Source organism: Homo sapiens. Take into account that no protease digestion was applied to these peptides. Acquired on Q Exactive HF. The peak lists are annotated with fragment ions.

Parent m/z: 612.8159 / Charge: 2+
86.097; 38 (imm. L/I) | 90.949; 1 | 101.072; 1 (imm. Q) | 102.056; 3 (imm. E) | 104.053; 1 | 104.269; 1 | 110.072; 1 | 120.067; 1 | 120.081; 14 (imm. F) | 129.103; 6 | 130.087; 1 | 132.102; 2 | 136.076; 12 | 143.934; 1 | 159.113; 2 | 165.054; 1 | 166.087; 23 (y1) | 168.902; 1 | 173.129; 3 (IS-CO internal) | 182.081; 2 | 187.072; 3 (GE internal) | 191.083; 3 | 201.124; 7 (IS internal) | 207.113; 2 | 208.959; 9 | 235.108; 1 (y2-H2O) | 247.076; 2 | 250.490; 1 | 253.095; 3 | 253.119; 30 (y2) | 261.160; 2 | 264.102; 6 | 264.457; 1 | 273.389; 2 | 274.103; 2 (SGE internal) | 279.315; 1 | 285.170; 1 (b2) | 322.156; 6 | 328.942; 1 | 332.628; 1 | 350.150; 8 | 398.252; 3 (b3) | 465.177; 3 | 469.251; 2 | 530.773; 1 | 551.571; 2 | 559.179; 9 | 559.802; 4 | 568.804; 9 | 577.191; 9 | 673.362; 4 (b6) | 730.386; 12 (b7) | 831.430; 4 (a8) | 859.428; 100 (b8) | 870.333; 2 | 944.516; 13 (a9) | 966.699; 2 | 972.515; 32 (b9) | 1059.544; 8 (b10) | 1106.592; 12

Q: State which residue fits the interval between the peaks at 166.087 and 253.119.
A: The gap amounts to 87.032; the matching residue is serine (S) at residue mass 87.032.

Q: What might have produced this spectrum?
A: RQISTSGELSF (very strong, 99%)

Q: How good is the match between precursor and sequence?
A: The error is +2.1 ppm relative to the theoretical m/z of 612.8146.

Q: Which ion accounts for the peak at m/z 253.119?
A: Ion: y2. m/z: 253.119. Corresponds to the last 2 residues (SF), charge 1+.